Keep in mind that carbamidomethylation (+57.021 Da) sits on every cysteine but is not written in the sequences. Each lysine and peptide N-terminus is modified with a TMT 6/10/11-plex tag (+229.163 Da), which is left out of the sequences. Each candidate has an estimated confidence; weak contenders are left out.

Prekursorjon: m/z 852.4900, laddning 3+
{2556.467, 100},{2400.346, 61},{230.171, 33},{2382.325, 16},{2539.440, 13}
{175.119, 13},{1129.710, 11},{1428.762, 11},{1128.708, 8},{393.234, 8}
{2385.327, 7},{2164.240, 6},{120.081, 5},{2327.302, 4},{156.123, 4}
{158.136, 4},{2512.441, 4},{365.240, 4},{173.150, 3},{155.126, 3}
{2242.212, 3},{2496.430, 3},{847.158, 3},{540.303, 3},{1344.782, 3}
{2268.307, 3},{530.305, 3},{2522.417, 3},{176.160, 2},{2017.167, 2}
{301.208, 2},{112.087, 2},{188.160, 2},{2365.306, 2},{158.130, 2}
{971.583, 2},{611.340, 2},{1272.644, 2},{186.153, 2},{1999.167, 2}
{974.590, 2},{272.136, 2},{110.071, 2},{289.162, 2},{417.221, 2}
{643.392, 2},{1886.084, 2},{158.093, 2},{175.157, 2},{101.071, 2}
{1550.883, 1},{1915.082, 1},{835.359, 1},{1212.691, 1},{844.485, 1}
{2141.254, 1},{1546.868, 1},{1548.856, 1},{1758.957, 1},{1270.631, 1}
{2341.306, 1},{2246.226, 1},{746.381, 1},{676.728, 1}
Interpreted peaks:
175.12 → y1
289.16 → y2
417.22 → y3
530.31 → y4
643.39 → y5
1128.71 → y7
1344.78 → y9
393.23 → b1
540.30 → b2
611.34 → b3
158.09 → y1-17
272.14 → y2-17
365.24 → a1
101.07 → imm(Q)
112.09 → imm(R-17)
120.08 → imm(F)
230.17 → cleaved tag
1129.71 → y7 isotope
ID: YFANKETDKQILQNR
Confidence: fairly confident, 90%
Modified residues: only the fixed ones; Molecular formula: C106[13C]12H190N27[15N]3O32; Bonds covered: 10 of 14; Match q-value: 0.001; Measured neutral mass: 2554.448 Da; Residues the ladder does not order: N4-E6, T7-D8, K9-Q10

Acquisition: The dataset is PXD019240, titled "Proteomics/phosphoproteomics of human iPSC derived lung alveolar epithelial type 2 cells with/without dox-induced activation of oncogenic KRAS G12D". Sample from Homo sapiens. The proteins underwent trypsin digestion. The mass spectrometer used for acquisition was Q Exactive HF-X. Processing: isotope clusters collapsed and converted to charge 1; other peaks left as measured.